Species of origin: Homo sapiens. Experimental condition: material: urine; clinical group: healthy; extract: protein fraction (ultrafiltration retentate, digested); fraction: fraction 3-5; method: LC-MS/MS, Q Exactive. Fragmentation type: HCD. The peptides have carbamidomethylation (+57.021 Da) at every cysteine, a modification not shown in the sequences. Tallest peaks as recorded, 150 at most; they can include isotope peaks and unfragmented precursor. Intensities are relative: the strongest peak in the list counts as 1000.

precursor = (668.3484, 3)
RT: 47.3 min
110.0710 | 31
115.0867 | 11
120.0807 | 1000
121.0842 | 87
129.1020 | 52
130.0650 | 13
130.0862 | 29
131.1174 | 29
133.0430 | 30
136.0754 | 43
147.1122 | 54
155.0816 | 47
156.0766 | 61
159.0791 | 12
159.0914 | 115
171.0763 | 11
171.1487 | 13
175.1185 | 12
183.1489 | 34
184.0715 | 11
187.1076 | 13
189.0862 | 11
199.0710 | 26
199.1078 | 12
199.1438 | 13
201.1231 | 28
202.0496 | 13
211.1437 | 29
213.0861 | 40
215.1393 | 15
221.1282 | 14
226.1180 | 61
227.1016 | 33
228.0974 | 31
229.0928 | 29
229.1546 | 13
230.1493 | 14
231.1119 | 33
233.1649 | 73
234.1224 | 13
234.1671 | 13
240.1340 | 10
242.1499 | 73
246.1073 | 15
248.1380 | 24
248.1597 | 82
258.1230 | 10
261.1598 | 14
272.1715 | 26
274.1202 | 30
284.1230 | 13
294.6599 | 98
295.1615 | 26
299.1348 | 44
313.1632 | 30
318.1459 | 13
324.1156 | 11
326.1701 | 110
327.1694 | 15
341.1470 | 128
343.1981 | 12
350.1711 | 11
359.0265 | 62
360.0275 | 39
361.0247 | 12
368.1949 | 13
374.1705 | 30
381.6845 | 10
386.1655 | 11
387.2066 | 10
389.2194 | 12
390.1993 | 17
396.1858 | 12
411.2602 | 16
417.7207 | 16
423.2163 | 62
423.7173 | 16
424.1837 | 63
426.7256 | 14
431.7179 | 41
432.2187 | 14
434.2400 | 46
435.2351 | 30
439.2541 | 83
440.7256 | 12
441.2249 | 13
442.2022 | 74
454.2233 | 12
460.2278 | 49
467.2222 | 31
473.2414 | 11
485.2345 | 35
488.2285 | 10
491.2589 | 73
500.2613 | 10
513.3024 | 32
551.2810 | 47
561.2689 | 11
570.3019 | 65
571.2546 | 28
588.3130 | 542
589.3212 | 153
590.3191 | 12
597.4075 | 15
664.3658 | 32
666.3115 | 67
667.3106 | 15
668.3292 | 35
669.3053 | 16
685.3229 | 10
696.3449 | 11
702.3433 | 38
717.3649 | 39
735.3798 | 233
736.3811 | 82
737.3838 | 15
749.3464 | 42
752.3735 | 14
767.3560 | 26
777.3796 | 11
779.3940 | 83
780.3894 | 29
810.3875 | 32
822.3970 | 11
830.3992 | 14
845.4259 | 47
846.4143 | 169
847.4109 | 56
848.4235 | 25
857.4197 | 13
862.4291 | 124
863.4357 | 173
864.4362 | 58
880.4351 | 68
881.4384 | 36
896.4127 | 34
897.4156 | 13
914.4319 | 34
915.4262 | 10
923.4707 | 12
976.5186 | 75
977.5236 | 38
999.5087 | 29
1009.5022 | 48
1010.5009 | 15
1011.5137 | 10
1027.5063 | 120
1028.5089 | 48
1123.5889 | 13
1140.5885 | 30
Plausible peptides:
1. IPDLPQDTFIQFPGWTK, probability 0.99
Modifications: none
Chemical formula: C96H139N21O26
Precursor error: +1.7 ppm
Explained intensity: 72%
Cleavages seen: 14 of 16
Neutral mass: 2002.023 Da
Matched peaks:
mz,ion
120.0807,immonium F
121.0842,immonium F isotope
129.1020,y1-H2O
130.0862,y1-NH3
147.1122,y1
155.0816,internal PG
159.0914,immonium W
183.1489,a2
211.1437,b2
213.0861,internal PD
226.1180,internal PQ
230.1493,y2-H2O
233.1649,internal FI-CO
234.1671,internal FI-CO isotope
242.1499,internal IQ
248.1597,y2
261.1598,internal FI
294.6599,y5++
295.1615,y5++ isotope
326.1701,b3
341.1470,internal PQD
368.1949,y6++
389.2194,internal FIQ
411.2602,a4
423.2163,y7-H2O++
423.7173,y7-H2O++ isotope
434.2400,y3
439.2541,b4
488.2285,internal FPGW
491.2589,y4
551.2810,internal PDLPQ
570.3019,y5-H2O
588.3130,y5
589.3212,y5 isotope
590.3191,y5 2nd isotope
664.3658,b6
666.3115,internal PDLPQD
667.3106,internal PDLPQD isotope
702.3433,internal PQDTFI
717.3649,y6-H2O
735.3798,y6
736.3811,y6 isotope
737.3838,y6 2nd isotope
779.3940,b7
845.4259,y7-H2O
846.4143,y7-NH3
847.4109,y7-NH3 isotope
862.4291,b8-H2O
863.4357,y7
864.4362,y7 isotope
880.4351,b8
881.4384,b8 isotope
976.5186,y8
977.5236,y8 isotope
999.5087,a9
1009.5022,b9-H2O
1010.5009,b9-H2O isotope
1027.5063,b9
1028.5089,b9 isotope
1123.5889,y9
1140.5885,b10